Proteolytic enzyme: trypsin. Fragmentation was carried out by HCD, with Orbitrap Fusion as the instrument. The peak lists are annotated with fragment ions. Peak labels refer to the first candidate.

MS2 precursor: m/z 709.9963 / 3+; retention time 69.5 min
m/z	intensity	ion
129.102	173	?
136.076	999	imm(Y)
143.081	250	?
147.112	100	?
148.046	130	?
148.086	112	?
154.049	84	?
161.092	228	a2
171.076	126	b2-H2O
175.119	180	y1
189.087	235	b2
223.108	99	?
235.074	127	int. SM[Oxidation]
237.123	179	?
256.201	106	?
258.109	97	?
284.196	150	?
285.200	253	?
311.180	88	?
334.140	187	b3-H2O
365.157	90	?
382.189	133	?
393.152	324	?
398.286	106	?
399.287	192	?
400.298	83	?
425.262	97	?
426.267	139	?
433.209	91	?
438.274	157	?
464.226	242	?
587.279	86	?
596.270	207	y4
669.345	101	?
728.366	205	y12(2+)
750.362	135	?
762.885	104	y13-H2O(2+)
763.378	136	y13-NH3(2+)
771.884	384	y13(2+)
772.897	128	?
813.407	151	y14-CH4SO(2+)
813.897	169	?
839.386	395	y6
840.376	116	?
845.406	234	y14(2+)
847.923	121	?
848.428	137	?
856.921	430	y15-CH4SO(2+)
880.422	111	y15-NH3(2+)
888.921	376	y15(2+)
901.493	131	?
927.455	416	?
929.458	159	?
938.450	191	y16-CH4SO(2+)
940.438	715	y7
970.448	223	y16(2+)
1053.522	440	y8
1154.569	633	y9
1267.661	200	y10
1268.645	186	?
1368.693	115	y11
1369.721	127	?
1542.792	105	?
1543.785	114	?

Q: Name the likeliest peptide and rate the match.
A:
* STYSM[Oxidation]SSTLTLTKDEYER, almost certain

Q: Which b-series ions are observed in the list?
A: b2.